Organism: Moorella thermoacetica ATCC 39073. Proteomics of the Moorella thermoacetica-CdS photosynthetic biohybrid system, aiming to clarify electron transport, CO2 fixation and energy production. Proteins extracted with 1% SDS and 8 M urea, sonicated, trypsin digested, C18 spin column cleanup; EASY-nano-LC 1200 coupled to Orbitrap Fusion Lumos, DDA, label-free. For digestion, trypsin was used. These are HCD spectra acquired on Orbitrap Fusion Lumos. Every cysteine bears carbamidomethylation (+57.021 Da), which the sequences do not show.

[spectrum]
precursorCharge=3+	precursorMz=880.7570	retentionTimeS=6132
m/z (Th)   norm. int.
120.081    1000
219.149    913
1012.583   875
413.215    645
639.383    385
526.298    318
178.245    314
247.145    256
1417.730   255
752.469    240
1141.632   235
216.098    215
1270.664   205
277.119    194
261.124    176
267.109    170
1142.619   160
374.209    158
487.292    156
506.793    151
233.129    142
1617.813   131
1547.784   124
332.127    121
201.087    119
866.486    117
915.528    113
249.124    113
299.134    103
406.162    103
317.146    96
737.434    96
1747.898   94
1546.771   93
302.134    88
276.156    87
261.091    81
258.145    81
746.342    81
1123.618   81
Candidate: FVTNTEAMEAEFEEPYILIHEK
ID confidence: 99%
Calculated mass: 2639.2465 Da | Mass error: +1.0 ppm | Intensity explained: 92% | Bond coverage: 13 of 21 | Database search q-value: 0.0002 | Specificity: one end was not made by the enzyme | Residues whose order the peaks leave open: F1-V2, T3-E9, E21-K22
Fragment assignments: 276.156 y2+ +EK, 413.215 y3+ +H, 526.298 y4+ +I, 639.383 y5+ +L, 752.469 y6+ +I, 915.528 y7+ +Y, 1012.583 y8+ +P, 506.793 y8++, 1141.632 y9+ +E, 1270.664 y10+ +E, 1417.730 y11+ +F, 1546.771 y12+ +E, 1617.813 y13+ +A, 247.145 b2+ +FV, 258.145 y2-H2O+, 1123.618 y9-H2O+, 746.342 b7-NH3+, 219.149 a2+, 201.087 int EA, 216.098 int TN, 233.129 int PY-CO, 249.124 int EF-CO, 261.091 int ME, 261.124 int PY, 267.109 int HE, 277.119 int EF, 299.134 int TNT-H2O, 302.134 int TEA, 317.146 int TNT, 332.127 int EAM, 374.209 int PYI, 406.162 int EFE, 487.292 int PYIL, 737.434 int PYILIH, 120.081 immonium F, 1547.784 y12+ M+1